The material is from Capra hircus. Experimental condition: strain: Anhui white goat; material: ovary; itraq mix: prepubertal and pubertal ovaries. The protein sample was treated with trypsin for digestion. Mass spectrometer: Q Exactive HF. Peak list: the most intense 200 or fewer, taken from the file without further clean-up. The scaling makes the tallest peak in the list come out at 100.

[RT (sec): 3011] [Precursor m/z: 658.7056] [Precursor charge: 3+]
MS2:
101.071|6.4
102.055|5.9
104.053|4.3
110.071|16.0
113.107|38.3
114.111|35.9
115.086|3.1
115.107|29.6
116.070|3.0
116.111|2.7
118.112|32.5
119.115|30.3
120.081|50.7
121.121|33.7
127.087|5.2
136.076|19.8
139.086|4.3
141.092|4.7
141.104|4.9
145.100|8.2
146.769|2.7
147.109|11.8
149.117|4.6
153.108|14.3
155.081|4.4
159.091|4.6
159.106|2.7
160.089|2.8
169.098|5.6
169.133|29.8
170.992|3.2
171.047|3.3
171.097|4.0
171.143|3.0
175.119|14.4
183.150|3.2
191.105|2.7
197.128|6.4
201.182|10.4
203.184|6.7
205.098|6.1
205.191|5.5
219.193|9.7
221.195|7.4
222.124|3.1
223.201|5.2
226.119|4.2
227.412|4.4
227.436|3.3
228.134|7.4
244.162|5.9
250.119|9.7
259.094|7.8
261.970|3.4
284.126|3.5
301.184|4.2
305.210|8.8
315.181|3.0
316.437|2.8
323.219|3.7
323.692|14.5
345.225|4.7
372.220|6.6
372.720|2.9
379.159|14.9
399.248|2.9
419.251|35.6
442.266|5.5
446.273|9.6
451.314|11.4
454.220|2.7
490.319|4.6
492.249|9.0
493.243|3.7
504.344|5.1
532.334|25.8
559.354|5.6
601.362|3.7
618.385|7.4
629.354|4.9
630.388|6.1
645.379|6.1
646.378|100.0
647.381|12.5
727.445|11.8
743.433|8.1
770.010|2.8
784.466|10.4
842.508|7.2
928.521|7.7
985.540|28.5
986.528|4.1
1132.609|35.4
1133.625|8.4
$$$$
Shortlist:
  [iTRAQ8plex]-NLNPVFGGSGPALTGLR, 0.99
Mods: an iTRAQ 8-plex tag on the N-terminus
Monoisotopic mass: 1973.1001 Da
Precursor error: -2.6 ppm
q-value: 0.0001
Measured neutral mass: 1973.095 Da
Order taken from the database: G8-S9, G15-L16
Explained peaks: 646.378 is b3 | 113.107 is reporter ion | 114.111 is reporter ion | 419.251 is b1 | 1132.609 is y12 | 121.121 is reporter ion | 118.112 is reporter ion | 119.115 is reporter ion | 169.133 is internal-PV-CO | 115.107 is reporter ion | 985.540 is y11 | 532.334 is b2 | 175.119 is y1 | 647.381 is b3 iso1 | 727.445 is y7 | 784.466 is y8 | 446.273 is y4 | 305.210 is tag ion | 743.433 is b4 | 928.521 is y10 | 228.134 is internal-LN | 618.385 is a3 | 842.508 is b5 | 197.128 is internal-PV | 205.098 is internal-FG | 630.388 is y6 | 559.354 is y5 | 169.098 is internal-PA | 127.087 is internal-GP-CO | 504.344 is a2 | 629.354 is b3-NH3 | 345.225 is y3 | 155.081 is internal-GP | 226.119 is internal-GPA | 116.111 is reporter ion